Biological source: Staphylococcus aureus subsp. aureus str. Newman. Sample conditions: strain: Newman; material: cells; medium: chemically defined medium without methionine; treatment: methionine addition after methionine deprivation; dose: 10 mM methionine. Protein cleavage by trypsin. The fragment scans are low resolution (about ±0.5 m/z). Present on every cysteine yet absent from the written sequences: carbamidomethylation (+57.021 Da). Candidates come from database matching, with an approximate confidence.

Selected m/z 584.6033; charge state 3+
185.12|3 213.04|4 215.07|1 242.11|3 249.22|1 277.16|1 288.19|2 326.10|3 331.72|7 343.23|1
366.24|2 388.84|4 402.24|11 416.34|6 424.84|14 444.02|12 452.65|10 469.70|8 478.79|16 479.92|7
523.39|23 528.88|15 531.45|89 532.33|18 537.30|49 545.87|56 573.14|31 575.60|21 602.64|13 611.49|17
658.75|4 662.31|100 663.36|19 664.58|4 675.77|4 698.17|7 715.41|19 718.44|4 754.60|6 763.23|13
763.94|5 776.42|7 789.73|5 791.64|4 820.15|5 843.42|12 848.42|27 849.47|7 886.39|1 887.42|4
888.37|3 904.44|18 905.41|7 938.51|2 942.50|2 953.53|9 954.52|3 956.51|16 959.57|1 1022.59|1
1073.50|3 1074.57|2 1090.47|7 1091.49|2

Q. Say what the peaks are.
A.
288.19 y2 +IR
402.24 y3 +N
531.45 y4 +E
848.42 y6 +WM
424.84 y6 2+
277.16 b2 +FE
776.42 b6
388.84 b6 2+
904.44 b7 +Q
452.65 b7 2+
611.49 b9 2+ +WM
675.77 b10 2+ +E
887.42 b7-NH3
545.87 b8 2+ or y8 2+
662.31 y5 or b5
532.33 y4 M+1
849.47 y6 M+1
888.37 b7-NH3 M+1
905.41 b7 M+1

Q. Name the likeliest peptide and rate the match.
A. FEHTFNQWMENIR
ID confidence: secure, 99%

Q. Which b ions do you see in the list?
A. b2, b6, b7, b9 and b10.

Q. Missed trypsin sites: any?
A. Count: 0.

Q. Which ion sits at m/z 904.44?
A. The ion b7 accounts for m/z 904.44: the first 7 residues (FEHTFNQ), charge 1+.

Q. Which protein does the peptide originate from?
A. Valine--tRNA ligase (valS, A6QHJ8), residues 387 to 399.